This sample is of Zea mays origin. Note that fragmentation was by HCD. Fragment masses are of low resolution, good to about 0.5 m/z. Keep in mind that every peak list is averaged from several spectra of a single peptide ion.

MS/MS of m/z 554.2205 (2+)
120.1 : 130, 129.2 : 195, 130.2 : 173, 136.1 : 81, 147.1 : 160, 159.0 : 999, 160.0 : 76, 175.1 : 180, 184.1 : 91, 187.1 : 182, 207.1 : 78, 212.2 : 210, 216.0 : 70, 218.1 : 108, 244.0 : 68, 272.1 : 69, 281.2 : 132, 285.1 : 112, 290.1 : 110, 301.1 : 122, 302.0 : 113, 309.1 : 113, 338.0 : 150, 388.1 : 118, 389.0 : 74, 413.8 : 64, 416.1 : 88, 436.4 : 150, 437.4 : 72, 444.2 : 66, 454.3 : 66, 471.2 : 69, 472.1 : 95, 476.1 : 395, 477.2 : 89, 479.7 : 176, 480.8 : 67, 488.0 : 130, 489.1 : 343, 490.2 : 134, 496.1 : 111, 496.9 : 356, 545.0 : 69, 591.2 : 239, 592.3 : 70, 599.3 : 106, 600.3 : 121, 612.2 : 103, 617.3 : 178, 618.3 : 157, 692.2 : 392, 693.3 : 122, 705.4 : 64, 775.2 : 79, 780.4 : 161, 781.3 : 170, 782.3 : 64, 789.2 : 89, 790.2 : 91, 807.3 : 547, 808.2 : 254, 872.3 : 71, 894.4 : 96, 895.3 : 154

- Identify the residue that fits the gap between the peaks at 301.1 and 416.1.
  The peaks are 115.0 apart, matching aspartate (D) with residue mass 115.0.

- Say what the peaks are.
  m/z 159.0: immonium W
m/z 807.3: y7
m/z 476.1: y4
m/z 692.2: y6
m/z 808.2: y7 13C
m/z 591.2: y5
m/z 175.1: y1
m/z 693.3: y6 13C
m/z 301.1: b3
m/z 388.1: a4
m/z 290.1: y2
m/z 477.2: y4 13C
m/z 789.2: y7-H2O
m/z 416.1: b4
m/z 592.3: y5 13C
m/z 272.1: y2-H2O

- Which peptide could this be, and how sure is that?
  GGWDTDGEDR - almost certain

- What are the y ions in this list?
  y1, y2, y4, y5, y6 and y7.

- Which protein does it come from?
  DEAD-box ATP-dependent RNA helicase 3B, chloroplastic (RH3B, A0A1D6LAB7), residues 650 to 659.

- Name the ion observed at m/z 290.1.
  m/z 290.1 is due to y2, that is, the last 2 residues (DR), charge 1+.

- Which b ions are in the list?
  b3 and b4.